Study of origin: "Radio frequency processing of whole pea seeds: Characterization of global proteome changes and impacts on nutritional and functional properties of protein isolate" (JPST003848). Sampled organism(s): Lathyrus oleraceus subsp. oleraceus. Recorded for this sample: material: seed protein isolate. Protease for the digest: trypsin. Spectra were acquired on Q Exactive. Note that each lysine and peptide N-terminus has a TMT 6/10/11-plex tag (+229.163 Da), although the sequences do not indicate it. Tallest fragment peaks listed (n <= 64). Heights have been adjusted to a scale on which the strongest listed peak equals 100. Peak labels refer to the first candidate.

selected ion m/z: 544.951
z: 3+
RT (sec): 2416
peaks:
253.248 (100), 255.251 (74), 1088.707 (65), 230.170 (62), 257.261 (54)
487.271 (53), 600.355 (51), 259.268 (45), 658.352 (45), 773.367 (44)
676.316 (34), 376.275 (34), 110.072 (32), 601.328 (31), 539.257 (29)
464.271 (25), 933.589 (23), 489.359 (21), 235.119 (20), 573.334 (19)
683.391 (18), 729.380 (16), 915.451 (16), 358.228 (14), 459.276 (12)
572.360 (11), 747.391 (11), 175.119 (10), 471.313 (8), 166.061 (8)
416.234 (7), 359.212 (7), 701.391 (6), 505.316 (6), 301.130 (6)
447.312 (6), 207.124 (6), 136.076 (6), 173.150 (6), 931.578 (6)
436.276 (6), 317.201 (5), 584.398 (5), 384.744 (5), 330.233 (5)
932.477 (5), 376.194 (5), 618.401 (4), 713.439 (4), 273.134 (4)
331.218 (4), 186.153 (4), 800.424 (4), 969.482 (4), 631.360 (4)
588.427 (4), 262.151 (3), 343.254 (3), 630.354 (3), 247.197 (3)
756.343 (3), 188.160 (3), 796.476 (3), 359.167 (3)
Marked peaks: y1 175.119 | y2 262.151 | y3 376.194 | y4 539.257 | y5 676.316 | y6 773.367 | b1 359.212 | b2 416.234 | b3 487.271 | b4 600.355 | b5 747.391 | y3-NH3 359.167 | y6-NH3 756.343 | b5-CH4SO 683.391 | b5-H2O 729.380 | b6-CH4SO 796.476 | a1 331.218 | a3 459.276 | a4 572.360 | imm. H 110.072 | imm. Y 136.076 | intact tag 230.170
Plausible peptides: {"EGALM(+15.99)LPHYNSR": 0.99}
PTMs: oxidation on M5
Formula: C68[13C]4H114N19[15N]O21S
Calculated mass: 1631.8293 Da
Bonds covered: 11 of 11
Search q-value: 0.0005
Measured neutral mass: 1631.831 Da
Order not shown by the fragments: none